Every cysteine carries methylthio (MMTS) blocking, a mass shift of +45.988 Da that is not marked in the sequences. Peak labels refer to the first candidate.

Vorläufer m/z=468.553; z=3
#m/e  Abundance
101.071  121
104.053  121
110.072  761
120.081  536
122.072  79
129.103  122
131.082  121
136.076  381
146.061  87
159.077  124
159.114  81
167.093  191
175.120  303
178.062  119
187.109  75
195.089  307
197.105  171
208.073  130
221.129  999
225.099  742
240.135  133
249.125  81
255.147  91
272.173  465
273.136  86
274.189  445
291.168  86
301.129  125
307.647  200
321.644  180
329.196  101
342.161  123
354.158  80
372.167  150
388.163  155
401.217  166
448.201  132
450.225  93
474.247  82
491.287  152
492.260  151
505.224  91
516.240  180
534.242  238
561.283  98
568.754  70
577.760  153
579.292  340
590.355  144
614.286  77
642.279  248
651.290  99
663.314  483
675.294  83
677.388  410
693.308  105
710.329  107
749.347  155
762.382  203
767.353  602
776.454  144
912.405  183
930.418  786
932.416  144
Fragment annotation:
- 175.12: y(1) +R
- 272.17: y(2) +P
- 401.22: y(3) +E
- 516.24: y(4) +D
- 663.31: y(5) +F
- 762.38: y(6) +V
- 450.23: y(7)++ +H
- 195.09: b(2) +GH
- 342.16: b(3) +F
- 505.22: b(4) +Y
- 642.28: b(5) +H
- 321.64: b(5)++
- 255.15: y(2)-NH3
- 167.09: a(2)
- 614.29: a(5)
- 448.20: HFY internal
- 110.07: immonium H
- 120.08: immonium F
- 136.08: immonium Y
Suggested sequence: GHFYHVFDEPR [99%]
PTMs: none | Formula: C66H86N18O17 | Theoretical neutral mass: 1402.6418 Da | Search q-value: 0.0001 | Protein: Protein CWH43 (CWH43, P25618) | Species: Saccharomyces cerevisiae | Observed mass: 1402.637 Da | Order not shown by the fragments: G1-H2

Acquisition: The sample was prepared from Saccharomyces cerevisiae. The sample: material: mitochondria; method: Orbitrap Exploris 480, DDA positive mode. Enzyme used for proteolysis: trypsin.